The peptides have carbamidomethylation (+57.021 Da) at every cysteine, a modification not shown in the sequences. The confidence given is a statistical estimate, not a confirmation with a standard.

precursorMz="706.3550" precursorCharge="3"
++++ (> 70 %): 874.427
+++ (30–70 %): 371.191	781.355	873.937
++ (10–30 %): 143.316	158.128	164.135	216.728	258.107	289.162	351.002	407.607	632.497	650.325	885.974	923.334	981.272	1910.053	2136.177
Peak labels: y2 +NR at 289.162, y5 +FVD at 650.325, y6 +M at 781.355, y16^2+ at 873.937, b3 +EAG at 258.107, b4 +I at 371.191
Peptide call: EAGIPPGPAVNYAVMFVDNR
ID confidence: 0.90
Also possible: none close
PTMs: none
Molecular formula: C95H145N25O28S
Mass error: +0.9 ppm
Intensity explained: 38%
Cleavages seen: 5 of 19
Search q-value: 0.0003
Source protein: Uncharacterized protein C19orf47 (C19orf47, Q8N9M1)
Taxon: Homo sapiens

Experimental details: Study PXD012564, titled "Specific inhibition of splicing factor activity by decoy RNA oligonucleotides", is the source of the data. Source organism: Homo sapiens. Sample details: strain: HEK293; material: nuclear extract; extract: biotinylated RNA oligonucleotide pull-down. The proteins had been digested by trypsin. What were the spectra measured on? Q Exactive. Note that fragments of known charge are reported as if singly charged.